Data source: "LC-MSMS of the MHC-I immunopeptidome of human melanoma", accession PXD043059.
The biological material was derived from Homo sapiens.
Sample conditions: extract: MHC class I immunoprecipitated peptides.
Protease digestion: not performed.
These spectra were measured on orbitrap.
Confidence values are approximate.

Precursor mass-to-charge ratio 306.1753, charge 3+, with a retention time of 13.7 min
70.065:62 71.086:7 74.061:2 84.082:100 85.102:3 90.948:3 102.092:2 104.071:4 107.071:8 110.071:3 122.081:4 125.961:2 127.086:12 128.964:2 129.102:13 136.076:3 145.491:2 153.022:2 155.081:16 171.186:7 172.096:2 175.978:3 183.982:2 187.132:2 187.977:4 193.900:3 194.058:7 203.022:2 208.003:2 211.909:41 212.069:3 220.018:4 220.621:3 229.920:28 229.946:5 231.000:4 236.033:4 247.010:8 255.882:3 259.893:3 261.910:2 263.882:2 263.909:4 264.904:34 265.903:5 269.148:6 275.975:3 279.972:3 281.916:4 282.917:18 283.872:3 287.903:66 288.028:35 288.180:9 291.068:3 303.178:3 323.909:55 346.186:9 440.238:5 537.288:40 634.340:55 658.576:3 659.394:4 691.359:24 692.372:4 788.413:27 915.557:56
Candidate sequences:
* KPGPPHRAG	0.99
Mods: none | Molecular formula: C40H65N15O10 | Error: +0.2 ppm | Intensity explained: 39% | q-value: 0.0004 | Source protein: Syndecan-3 (SDC3, O75056) | Position in protein: 2-10 | Residues the ladder does not order: R7-G9
Matched peaks: 70.07 is imm(P) | 84.08 is imm(K-NH3) | 110.07 is imm(H) | 220.62 is y4²⁺ | 269.15 is y5²⁺ | 303.18 is y3 | 346.19 is y7²⁺ | 440.24 is y4 | 537.29 is y5 | 634.34 is y6 | 691.36 is y7 | 788.41 is y8